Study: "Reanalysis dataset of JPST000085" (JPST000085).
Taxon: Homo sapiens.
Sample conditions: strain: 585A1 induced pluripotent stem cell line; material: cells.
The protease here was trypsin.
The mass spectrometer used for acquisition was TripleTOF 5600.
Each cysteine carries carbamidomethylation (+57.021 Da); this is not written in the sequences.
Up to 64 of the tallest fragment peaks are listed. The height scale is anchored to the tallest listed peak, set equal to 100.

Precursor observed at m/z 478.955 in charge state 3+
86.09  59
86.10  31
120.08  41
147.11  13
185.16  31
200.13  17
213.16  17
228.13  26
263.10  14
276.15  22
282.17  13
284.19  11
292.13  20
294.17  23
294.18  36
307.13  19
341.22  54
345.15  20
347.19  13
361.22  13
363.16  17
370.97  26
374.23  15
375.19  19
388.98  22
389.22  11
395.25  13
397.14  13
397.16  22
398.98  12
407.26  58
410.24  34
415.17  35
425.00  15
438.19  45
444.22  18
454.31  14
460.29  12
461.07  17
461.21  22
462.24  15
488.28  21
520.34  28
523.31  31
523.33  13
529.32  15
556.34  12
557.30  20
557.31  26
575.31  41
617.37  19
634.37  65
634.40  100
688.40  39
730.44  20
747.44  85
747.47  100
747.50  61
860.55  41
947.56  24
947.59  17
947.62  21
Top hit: VIAGFSLLNLLFK
P(correct): 99%
Close rivals: n/a
Formula: C71H115N15O16
Calculated mass: 1433.8646 Da
Matched intensity: 39%
Precursor neutral mass: 1433.843 Da
Stretches of unproven order: V1-I2, A3-G4, L8-N9
Peak labels:
- 747.47: y6
- 407.26: y3
- 341.22: b4
- 120.08: Imm-F
- 575.31: b6
- 860.55: y7
- 688.40: b7
- 294.18: y2
- 86.10: Imm-L/I
- 185.16: a2
- 520.34: y4
- 228.13: int(LN)
- 557.31: b6-H2O
- 488.28: b5
- 730.44: y6-NH3
- 617.37: y5-NH3
- 213.16: b2
- 947.59: y8
- 147.11: y1
- 460.29: a5
- 389.22: int(IAGF)